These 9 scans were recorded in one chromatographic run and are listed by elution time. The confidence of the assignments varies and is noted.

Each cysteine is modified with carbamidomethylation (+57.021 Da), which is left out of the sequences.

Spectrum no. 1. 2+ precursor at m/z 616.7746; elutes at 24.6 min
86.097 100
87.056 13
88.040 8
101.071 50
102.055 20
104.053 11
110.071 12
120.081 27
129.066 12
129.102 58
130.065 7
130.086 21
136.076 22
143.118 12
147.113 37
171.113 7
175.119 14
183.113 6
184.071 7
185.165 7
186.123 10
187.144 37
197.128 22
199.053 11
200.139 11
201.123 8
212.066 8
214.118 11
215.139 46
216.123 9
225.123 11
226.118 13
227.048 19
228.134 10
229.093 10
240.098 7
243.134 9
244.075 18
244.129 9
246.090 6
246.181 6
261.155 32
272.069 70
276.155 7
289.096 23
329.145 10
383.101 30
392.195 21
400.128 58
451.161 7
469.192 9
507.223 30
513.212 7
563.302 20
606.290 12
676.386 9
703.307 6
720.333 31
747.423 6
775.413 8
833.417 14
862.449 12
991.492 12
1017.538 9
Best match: CQQ(-nh3)LNVDMNK
Certainty: 70%
Next best: another sequence or form (30%)
Fragment matches:
immonium L/I: 86.097
immonium N: 87.056
immonium D: 88.040
immonium Q: 101.071
immonium M: 104.053
y1-H2O: 129.102
y1-NH3: 130.086
y1: 147.113
int(NV-CO): 186.123
int(Q(-nh3)L-CO): 197.128
int(LN-CO): 200.139
int(NV): 214.118
int(Q(-nh3)L): 225.123
int(LN): 228.134
int(QQ(-nh3)): 240.098
y2-NH3: 244.129
int(MN): 246.090
y2: 261.155
b2-NH3: 272.069
b2: 289.096
int(NVD): 329.145
b3-NH3: 383.101
y3: 392.195
b3: 400.128
y4: 507.223
b4: 513.212
y5: 606.290
y6-NH3: 703.307
y6: 720.333
y7: 833.417

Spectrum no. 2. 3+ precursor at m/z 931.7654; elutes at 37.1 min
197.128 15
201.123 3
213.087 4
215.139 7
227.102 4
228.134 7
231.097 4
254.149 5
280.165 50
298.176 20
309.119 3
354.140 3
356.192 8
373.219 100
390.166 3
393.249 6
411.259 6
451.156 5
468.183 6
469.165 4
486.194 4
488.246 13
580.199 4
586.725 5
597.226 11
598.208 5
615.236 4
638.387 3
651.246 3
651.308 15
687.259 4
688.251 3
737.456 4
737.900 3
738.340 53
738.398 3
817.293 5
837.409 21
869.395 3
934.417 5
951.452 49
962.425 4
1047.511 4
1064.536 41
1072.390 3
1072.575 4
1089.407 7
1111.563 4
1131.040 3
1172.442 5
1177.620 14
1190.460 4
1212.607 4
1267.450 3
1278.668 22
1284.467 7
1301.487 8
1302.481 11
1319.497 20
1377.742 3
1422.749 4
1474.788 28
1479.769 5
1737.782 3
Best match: EAGNNQ(deam)SDSGQTEPVTILNVSYDPTR
Certainty: 99%
Fragment matches:
int(PV): 197.128
int(VT): 201.123
int(DP): 213.087
int(TI): 215.139
int(EP): 227.102
int(LN): 228.134
int(TE): 231.097
int(PVT-H2O): 280.165
int(PVT): 298.176
b4-H2O: 354.140
y3-NH3: 356.192
y3: 373.219
int(PVTI): 411.259
b5-H2O: 468.183
b5-NH3: 469.165
b5: 486.194
y4: 488.246
b6-H2O: 597.226
b6-NH3: 598.208
b6: 615.236
int(PVTILN): 638.387
y5: 651.308
y13^2+: 737.900
y6: 738.340
y13^2+ iso1: 738.398
b8: 817.293
y7: 837.409
y8-NH3: 934.417
y8: 951.452
y9-NH3: 1047.511
y9: 1064.536
b11-NH3: 1072.390
b11: 1089.407
b12-H2O: 1172.442
y10: 1177.620
b12: 1190.460
y11: 1278.668
b13-H2O: 1301.487
b13-NH3: 1302.481
b13: 1319.497
y12: 1377.742
y13: 1474.788

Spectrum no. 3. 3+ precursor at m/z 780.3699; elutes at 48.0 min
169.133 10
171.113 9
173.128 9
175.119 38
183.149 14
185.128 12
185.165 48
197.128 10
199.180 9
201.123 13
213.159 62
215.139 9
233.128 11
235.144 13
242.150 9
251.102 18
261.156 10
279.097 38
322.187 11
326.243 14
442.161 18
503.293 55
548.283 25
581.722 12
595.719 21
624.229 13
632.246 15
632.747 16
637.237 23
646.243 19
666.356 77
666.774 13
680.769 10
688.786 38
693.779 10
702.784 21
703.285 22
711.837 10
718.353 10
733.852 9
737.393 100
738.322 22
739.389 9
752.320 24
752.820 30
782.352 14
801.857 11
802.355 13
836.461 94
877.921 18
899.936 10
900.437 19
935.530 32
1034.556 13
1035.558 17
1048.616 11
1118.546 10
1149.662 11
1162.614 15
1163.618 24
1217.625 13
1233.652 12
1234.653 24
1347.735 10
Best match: YDYVGVDNPETLVVAYGTVAR and a potassium ion in place of a proton (+37.956 Da), position not fixed by the fragments
Certainty: 90%
Fragment matches:
y1: 175.119
a2: 251.102
b2: 279.097
b3: 442.161
y5: 503.293
y6: 666.356
y7: 737.393
y8: 836.461
y17^2+: 899.936
y17^2+ iso1: 900.437
y9: 935.530
y10: 1048.616
y11: 1149.662

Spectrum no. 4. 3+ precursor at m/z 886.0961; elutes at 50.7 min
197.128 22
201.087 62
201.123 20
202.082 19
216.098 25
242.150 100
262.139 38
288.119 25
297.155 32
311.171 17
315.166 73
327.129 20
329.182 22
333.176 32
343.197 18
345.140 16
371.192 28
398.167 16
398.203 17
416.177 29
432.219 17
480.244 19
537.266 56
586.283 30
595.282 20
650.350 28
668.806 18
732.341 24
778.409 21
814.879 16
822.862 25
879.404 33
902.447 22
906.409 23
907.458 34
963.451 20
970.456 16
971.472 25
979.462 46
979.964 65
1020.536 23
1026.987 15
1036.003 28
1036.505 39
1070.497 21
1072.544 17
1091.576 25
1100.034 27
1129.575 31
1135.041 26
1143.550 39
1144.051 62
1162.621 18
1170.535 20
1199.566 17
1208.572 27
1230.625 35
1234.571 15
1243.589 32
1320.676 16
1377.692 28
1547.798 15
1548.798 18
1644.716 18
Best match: AVAESGAISIIGGGDSAAAIEQLGFADK plus a calcium ion in place of two protons (+37.947 Da), site not determined
Certainty: 90%
Fragment matches:
int(AE): 201.087
int(IS): 201.123
int(SGA): 216.098
b3: 242.150
y2: 262.139
int(AES): 288.119
y3-H2O: 315.166
int(SGAI): 329.182
y3: 333.176
a4: 343.197
int(AESG): 345.140
b4: 371.192
y4: 480.244
y5: 537.266
b7: 586.283
y6: 650.350
y7: 778.409
y17^2+: 822.862
y18^2+: 879.404
y8: 907.458
y20-H2O^2+: 970.456
y20^2+: 979.462
y20^2+ iso1: 979.964
y9: 1020.536
y21^2+: 1036.003
y21^2+ iso1: 1036.505
y10: 1091.576
y23^2+: 1100.034
y24-NH3^2+: 1135.041
y24^2+: 1143.550
y24^2+ iso1: 1144.051
y25-NH3^2+: 1199.566
y26^2+: 1243.589
y13: 1320.676
y17: 1644.716

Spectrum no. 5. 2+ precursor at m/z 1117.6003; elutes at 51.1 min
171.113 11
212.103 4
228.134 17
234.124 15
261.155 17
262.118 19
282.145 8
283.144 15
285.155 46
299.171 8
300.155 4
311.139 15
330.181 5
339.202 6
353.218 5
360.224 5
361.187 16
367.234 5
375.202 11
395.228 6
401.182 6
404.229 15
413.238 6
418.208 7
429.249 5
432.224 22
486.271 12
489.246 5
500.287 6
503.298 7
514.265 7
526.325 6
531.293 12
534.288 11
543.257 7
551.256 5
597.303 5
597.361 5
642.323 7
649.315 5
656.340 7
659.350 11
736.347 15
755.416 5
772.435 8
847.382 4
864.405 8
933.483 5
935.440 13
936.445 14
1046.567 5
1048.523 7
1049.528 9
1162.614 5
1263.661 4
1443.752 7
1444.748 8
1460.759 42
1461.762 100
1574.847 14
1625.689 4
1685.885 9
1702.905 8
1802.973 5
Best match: GINFVQIPTTLLAQSDSSVGGK at M+2
Certainty: 99%
Fragment matches:
b2: 171.113
y3: 261.155
int(PTT-H2O): 282.145
b3: 285.155
int(PTT): 300.155
int(QIP): 339.202
y4: 360.224
int(NFV): 361.187
int(INF): 375.202
a4: 404.229
int(IPTT): 413.238
y5-H2O: 429.249
b4: 432.224
int(NFVQ): 489.246
a5: 503.298
b5-NH3: 514.265
int(PTTLL): 526.325
b5: 531.293
y6: 534.288
int(PTTLLA): 597.361
b6-NH3: 642.323
y7: 649.315
b6: 659.350
y8: 736.347
b7: 772.435
y9-NH3: 847.382
y9: 864.405
y10: 935.440
y10 iso1: 936.445
y11: 1048.523
y11 iso1: 1049.528
y15: 1460.759
y15 iso1: 1461.762

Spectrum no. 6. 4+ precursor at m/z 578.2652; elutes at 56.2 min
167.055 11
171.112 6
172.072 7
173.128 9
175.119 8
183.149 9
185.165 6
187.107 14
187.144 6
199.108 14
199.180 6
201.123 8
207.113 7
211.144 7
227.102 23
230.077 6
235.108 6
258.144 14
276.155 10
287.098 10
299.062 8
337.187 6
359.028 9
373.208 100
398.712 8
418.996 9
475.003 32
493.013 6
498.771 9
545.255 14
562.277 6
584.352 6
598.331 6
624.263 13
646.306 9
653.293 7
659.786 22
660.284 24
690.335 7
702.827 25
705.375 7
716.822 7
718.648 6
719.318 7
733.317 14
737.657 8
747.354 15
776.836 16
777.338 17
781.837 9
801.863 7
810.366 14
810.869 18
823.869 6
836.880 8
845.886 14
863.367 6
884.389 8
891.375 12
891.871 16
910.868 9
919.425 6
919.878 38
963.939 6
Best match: not identified

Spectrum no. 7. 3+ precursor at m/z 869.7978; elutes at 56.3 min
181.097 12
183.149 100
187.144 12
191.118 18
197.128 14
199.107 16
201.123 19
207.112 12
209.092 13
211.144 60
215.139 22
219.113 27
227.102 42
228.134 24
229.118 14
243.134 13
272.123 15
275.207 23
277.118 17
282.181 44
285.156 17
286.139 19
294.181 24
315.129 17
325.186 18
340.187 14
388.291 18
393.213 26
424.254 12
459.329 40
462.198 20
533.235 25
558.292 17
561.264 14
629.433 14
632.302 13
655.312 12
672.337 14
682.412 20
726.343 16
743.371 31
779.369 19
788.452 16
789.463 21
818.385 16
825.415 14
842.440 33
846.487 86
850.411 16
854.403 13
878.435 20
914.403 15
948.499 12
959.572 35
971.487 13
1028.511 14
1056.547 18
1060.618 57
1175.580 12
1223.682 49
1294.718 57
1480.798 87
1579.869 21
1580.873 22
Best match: GVQPIAFENAVWAYTLGCAVALKK at M+1
Certainty: 85%
Next best: another sequence or form (15%)
Fragment matches:
y2: 275.207
int(PIA): 282.181
b3: 285.156
int(ENA): 315.129
int(VQP): 325.186
y3: 388.291
y4: 459.329
int(AFEN): 462.198
int(PIAFE): 558.292
y6: 629.433
int(PIAFEN): 672.337
y7: 789.463
b8-NH3: 825.415
b8: 842.440
y8: 846.487
y9: 959.572
y19^2+: 1056.547
y10: 1060.618
y11: 1223.682
y12: 1294.718
y13: 1480.798
y14: 1579.869
y14 iso1: 1580.873

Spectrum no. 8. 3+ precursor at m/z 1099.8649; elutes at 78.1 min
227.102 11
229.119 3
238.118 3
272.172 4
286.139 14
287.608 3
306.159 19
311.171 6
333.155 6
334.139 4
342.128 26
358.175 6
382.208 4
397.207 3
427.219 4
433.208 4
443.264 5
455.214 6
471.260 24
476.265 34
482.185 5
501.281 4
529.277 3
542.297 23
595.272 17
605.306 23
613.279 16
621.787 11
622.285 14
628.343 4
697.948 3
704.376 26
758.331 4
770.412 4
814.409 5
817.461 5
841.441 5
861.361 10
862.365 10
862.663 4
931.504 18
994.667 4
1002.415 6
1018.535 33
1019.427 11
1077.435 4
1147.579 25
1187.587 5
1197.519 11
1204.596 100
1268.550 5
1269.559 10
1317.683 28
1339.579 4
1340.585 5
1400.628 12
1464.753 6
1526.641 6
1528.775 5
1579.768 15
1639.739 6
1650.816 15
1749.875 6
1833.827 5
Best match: GTPEDIYNEPVNAFVADFIGESNIVEGIMR at M+1
Certainty: 95%
Fragment matches:
int(PE): 227.102
int(DI): 229.119
b3-H2O: 238.118
int(VAD): 286.139
y2: 306.159
int(PVN): 311.171
int(NAF): 333.155
int(ADF): 334.139
int(PED): 342.128
int(PVNA): 382.208
int(FVAD): 433.208
int(PEDI): 455.214
y4: 476.265
b5-H2O: 482.185
int(PVNAF): 529.277
b6-H2O: 595.272
y5: 605.306
b6: 613.279
int(PVNAFV): 628.343
y6: 704.376
b7-H2O: 758.331
y7: 817.461
y8: 931.504
y9: 1018.535
b9: 1019.427
y10: 1147.579
y11: 1204.596
y12: 1317.683
b13: 1400.628
y13: 1464.753
y14: 1579.768
y15: 1650.816
y16: 1749.875

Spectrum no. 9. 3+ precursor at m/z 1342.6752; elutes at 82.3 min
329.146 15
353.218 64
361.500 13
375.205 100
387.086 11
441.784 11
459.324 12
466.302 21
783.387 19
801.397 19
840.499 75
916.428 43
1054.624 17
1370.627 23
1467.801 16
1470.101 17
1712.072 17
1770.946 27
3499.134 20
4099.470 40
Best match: VEEDKTVDPEEVAEQLDDIVGTFYTFTLPAALIPMK at M+2
Certainty: 60%
Next best: another sequence or form (40%)
Fragment matches:
int(AEQ): 329.146
int(LPAA): 353.218
y3: 375.205
int(PAALI): 466.302
b7-H2O: 783.387
b7: 801.397
y8: 840.499
b8: 916.428
y10: 1054.624
b12: 1370.627
y16: 1770.946

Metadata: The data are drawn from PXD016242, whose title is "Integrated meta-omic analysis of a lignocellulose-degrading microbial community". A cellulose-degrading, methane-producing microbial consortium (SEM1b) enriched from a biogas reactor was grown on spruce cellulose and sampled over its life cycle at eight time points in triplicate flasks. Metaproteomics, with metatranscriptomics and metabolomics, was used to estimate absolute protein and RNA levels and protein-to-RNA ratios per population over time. The sample: organism: SEM1b microbial consortium (Ruminiclostridium thermocellum, Coprothermobacter proteolyticus, Methanothermobacter thermautotrophicus and others); material: cells from culture; medium: spruce cellulose medium; time: 13 h. Protein digestion was performed with trypsin. Instrument used: Q Exactive. Fragmentation used: HCD.